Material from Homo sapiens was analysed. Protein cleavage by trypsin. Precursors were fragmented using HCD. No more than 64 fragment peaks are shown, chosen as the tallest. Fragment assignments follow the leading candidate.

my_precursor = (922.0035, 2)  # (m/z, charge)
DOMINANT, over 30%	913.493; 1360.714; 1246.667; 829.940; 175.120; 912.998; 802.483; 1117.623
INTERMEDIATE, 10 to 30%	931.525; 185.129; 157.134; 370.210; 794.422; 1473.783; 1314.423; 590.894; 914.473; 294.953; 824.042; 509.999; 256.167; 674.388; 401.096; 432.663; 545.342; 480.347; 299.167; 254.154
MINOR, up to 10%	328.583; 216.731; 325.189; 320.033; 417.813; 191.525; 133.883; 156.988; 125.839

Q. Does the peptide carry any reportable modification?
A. Negative.

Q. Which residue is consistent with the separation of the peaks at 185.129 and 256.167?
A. The gap is 71.038, which matches alanine (A), residue mass 71.037.

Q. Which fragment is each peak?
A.
175.120  y1 +R
545.342  y4 +ELK
674.388  y5 +E
802.483  y6 +K
931.525  y7 +E
1117.623  y9 +SV
1246.667  y10 +E
1360.714  y11 +N
1473.783  y12 +L
794.422  y13 2+ +N
829.940  y14 2+ +A
185.129  b2 +AL
256.167  b3 +A
370.210  b4 +N
157.134  a2
912.998  prec-H2O 2+
913.493  prec-NH3 2+

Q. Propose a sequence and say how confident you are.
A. ALANLNESVEKEELKR (prob. 99%)

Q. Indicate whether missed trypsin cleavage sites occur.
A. 2, C-terminal to K11 and K15.

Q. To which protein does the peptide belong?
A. Protein tyrosine phosphatase domain-containing protein 1 (PTPDC1, A2A3K4), residues 596 to 611.

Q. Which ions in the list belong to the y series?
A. y1, y4, y5, y6, y7, y9, y10, y11, y12, y13 and y14.